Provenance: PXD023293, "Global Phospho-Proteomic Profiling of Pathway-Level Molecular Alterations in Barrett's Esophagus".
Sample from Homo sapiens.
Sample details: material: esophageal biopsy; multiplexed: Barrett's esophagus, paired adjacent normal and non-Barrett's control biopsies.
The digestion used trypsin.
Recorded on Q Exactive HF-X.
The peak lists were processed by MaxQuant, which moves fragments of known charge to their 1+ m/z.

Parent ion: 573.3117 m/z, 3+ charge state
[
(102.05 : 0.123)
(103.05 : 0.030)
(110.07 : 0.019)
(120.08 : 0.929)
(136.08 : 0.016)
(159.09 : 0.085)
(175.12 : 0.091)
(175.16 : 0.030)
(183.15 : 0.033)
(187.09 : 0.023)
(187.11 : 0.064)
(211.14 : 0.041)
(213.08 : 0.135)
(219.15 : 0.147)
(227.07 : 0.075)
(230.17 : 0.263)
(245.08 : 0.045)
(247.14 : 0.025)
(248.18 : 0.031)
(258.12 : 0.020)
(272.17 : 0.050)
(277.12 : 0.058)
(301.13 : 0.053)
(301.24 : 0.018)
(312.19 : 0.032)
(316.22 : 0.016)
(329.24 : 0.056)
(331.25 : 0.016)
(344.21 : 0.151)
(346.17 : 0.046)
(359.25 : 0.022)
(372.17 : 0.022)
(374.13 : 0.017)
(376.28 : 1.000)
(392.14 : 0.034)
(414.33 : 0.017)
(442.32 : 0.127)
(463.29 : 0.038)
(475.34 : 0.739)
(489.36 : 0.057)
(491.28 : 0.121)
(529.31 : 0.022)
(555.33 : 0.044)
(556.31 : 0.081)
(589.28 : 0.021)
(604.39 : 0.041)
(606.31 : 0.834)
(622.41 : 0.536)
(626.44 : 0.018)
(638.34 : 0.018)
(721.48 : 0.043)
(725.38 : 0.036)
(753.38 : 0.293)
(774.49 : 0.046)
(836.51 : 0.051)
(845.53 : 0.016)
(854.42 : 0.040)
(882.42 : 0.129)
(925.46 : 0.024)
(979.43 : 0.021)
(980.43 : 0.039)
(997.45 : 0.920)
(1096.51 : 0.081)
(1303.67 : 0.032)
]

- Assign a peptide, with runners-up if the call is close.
  (+229.16)-NFDFEDVFVK(+229.16)
Confidence in the match: high, 99%

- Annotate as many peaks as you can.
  [(376.28, "y(1)"), (475.34, "y(2)"), (622.41, "y(3)"), (721.48, "y(4)"), (836.51, "y(5)"), (344.21, "b(1)"), (491.28, "b(2)"), (606.31, "b(3)"), (753.38, "b(4)"), (882.42, "b(5)"), (997.45, "b(6)"), (1096.51, "b(7)"), (359.25, "y(1)-17"), (589.28, "b(3)-17"), (979.43, "b(6)-18"), (980.43, "b(6)-17"), (316.22, "a(1)"), (463.29, "a(2)"), (725.38, "a(4)"), (854.42, "a(5)"), (219.15, "int(VF-28)"), (227.07, "int(ED-18)"), (245.08, "int(ED)"), (247.14, "int(VF)"), (277.12, "int(FE)"), (374.13, "int(DFE-18)"), (392.14, "int(DFE)"), (102.05, "imm(E)"), (120.08, "imm(F)"), (230.17, "cleaved tag")]

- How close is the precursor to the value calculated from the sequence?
  The deviation from the calculated m/z of 573.3116 is +0.2 ppm.